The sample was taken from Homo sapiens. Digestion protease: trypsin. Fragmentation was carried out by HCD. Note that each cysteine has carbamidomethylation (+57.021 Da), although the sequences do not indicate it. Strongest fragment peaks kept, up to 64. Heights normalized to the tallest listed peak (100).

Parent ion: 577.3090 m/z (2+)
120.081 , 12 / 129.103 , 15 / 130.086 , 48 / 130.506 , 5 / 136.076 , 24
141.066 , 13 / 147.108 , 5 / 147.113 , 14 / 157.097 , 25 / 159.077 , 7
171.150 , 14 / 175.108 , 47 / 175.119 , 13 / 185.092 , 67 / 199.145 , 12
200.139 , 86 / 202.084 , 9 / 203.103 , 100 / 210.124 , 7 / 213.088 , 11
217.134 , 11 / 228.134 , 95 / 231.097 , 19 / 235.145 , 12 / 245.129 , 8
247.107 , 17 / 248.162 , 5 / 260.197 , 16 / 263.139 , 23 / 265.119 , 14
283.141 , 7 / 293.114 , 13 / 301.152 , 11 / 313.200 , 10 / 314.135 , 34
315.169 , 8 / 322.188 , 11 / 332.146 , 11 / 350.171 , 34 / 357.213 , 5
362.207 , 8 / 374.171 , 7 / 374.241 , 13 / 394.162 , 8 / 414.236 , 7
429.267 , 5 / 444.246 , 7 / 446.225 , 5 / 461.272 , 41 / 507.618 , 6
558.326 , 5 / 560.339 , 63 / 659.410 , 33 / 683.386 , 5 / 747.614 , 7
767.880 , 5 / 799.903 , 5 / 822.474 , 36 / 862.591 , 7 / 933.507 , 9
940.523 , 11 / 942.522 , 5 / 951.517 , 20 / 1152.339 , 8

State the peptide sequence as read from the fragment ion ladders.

Precursor neutral mass is 1152.603 Da (m/z 577.3090, charge state 2+).

y series, read from the C-terminus, starting from water plus a proton (19.018):
y1 147.113: +128.095 = K
y2 260.197: +113.084 = L/I
y3 374.241: +114.044 = N
y4 461.272: +87.031 = S
y5 560.339: +99.067 = V
y6 659.410: +99.071 = V
y7 822.474: +163.064 = Y
y8 951.517: +129.043 = E
From: last y ion; to: whole peptide (MH+); difference: 202.09 = a mass that would fit A + M, or T + T

The b series is read from the N-terminus and starts from a proton (1.007):
b2 203.103: +202.096 = a mass that would fit A + M, or T + T
b3 332.146: +129.043 = E

Together the steps give [gap 202.096]EYVVSNLK, with each open stretch written as its mass. Leu and Ile weigh the same, so both are written L.

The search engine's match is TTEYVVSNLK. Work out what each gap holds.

202.096 Da is TT, whose residues add up to 202.095.
Total: 1152.603 Da calculated, 1152.603 Da from the precursor.

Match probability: 99%
Interpreted peaks:
129.103: y1-H2O
130.086: y1-NH3
136.076: imm. Y
147.113: y1
171.150: internal VV-CO
175.108: a2
185.092: b2-H2O
199.145: internal VV
200.139: internal NL-CO
202.084: internal SN
203.103: b2
213.088: internal TE-H2O
228.134: internal NL
231.097: internal TE
235.145: internal YV-CO
260.197: y2
263.139: internal YV
265.119: internal EY-CO
283.141: internal VSN-H2O
293.114: internal EY
301.152: internal VSN
314.135: b3-H2O
315.169: internal SNL
332.146: b3
357.213: y3-NH3
362.207: internal YVV
374.241: y3
394.162: internal TEY
414.236: internal VSNL
444.246: y4-NH3
461.272: y4
560.339: y5
659.410: y6
822.474: y7
933.507: y8-H2O
951.517: y8